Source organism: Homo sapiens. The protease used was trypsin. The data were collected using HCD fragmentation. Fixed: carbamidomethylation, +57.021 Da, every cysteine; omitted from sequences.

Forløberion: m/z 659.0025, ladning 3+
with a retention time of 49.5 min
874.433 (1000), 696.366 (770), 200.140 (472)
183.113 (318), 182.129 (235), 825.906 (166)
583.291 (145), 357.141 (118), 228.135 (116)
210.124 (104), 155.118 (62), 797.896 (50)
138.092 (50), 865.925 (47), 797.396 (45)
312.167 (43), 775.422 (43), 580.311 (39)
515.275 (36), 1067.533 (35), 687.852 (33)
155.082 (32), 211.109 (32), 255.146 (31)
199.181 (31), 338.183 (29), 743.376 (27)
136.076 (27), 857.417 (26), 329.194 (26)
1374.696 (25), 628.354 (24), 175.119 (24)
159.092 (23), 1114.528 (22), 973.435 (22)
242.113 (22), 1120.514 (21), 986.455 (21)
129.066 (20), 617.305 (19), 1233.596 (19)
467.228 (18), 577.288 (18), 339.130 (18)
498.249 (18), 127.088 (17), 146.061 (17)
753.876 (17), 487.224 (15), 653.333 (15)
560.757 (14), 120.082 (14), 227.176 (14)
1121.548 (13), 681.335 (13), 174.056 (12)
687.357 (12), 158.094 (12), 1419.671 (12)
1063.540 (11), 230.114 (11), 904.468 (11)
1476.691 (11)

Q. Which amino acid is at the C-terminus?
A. Arginine (R).

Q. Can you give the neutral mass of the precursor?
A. Result 1973.986 Da; calc: (m/z − 1.00728) × 3.

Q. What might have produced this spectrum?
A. QVPGSDPARYEFLWGPR
Estimated confidence: 99%

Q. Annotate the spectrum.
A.
* 175.119 = y1
* 329.194 = y3
* 515.275 = y4
* 628.354 = y5
* 775.422 = y6
* 904.468 = y7
* 1067.533 = y8
* 696.366 = y11++
* 753.876 = y12++
* 797.396 = y13++
* 825.906 = y14++
* 874.433 = y15++
* 583.291 = y15+++
* 228.135 = b2
* 158.094 = y1-NH3
* 255.146 = y2-NH3
* 312.167 = y3-NH3
* 498.249 = y4-NH3
* 1374.696 = y11-NH3
* 687.357 = y11-H2O++
* 687.852 = y11-NH3++
* 865.925 = y15-NH3++
* 210.124 = b2-H2O
* 211.109 = b2-NH3
* 200.140 = a2
* 127.088 = int(PG-CO)
* 155.082 = int(PG)
* 242.113 = int(PGS)
* 357.141 = int(PGSD)
* 617.305 = int(PARYE)
* 120.082 = F immonium
* 136.076 = Y immonium
* 159.092 = W immonium
* 797.896 = y13++ isotope